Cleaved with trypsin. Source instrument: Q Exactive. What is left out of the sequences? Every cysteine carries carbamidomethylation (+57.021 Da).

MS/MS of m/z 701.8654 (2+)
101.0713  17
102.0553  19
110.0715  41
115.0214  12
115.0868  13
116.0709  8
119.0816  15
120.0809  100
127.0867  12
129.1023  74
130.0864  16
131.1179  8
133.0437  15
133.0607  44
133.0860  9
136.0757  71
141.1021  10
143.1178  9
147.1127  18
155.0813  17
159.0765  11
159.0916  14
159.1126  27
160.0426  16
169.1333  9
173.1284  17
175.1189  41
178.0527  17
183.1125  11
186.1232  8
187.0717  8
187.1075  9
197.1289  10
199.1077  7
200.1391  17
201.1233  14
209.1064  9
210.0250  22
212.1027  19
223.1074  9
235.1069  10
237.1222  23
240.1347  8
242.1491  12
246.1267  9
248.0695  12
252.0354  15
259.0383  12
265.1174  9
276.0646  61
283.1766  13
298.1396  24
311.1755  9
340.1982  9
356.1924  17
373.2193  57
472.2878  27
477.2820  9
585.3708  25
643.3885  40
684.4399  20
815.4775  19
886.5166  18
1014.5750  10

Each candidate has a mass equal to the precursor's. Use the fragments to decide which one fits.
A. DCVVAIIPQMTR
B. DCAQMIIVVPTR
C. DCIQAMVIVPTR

C fits best. Count of matched b and y ions: 2 for A, 5 for B and 9 for C.

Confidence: 0.99
Fragment ions: 175.1189 [y1 +R], 373.2193 [y3 +PT], 472.2878 [y4 +V], 585.3708 [y5 +I], 684.4399 [y6 +V], 815.4775 [y7 +M], 886.5166 [y8 +A], 1014.5750 [y9 +Q], 276.0646 [b2 +DC], 356.1924 [y3-NH3], 248.0695 [a2], 101.0713 [immonium Q], 133.0437 [immonium C(cam)]